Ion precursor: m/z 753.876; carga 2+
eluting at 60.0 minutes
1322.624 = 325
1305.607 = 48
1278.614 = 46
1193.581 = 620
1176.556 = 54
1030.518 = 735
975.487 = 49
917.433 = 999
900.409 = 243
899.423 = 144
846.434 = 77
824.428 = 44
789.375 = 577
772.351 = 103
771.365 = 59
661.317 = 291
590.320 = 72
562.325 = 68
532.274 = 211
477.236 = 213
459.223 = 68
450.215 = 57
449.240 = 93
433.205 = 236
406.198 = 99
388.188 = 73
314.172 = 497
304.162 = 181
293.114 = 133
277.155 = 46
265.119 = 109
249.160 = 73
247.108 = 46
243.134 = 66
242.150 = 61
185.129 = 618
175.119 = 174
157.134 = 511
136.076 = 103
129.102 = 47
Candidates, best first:
#1 ALEYLQQEVEER (99%)
Mods: none; Calculated monoisotopic mass: 1505.7362 Da; Explained intensity: 98%; Bond coverage: 10 of 11; Precursor neutral mass: 1505.737 Da; Residues whose order the peaks leave open: A1-L2
Peaks accounted for:
1322.624 = 325 y10
1305.607 = 48 y10-NH3
1278.614 = 46 n/a
1193.581 = 620 y9
1176.556 = 54 y9-NH3
1030.518 = 735 y8
975.487 = 49 b8
917.433 = 999 y7
900.409 = 243 y7-NH3
899.423 = 144 y7-H2O
846.434 = 77 b7
824.428 = 44 n/a
789.375 = 577 y6
772.351 = 103 y6-NH3
771.365 = 59 y6-H2O
661.317 = 291 y5
590.320 = 72 b5
562.325 = 68 a5
532.274 = 211 y4
477.236 = 213 b4
459.223 = 68 y7^2
450.215 = 57 y7-H2O^2
449.240 = 93 a4
433.205 = 236 y3
406.198 = 99 internal-LEY
388.188 = 73 internal-LEY-H2O
314.172 = 497 b3
304.162 = 181 y2
293.114 = 133 internal-EY
277.155 = 46 internal-YL
265.119 = 109 internal-EY-CO
249.160 = 73 internal-YL-CO
247.108 = 46 n/a
243.134 = 66 internal-LE
242.150 = 61 internal-LQ
185.129 = 618 b2
175.119 = 174 y1
157.134 = 511 a2
136.076 = 103 imm(Y)
129.102 = 47 n/a

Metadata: Origin (species): Cricetulus griseus. Conditions of this sample: strain: CHO-K1GS (non-antibody producing); material: cell pellet; medium: CD FortiCHO with 4 mM L-glutamine; treatment: cycloheximide before harvest; dose: 100 µg/ml for 5 min; time: 96 h (exponential phase). The proteins were cleaved with trypsin. Spectra were acquired by HCD fragmentation; the instrument was Orbitrap Eclipse.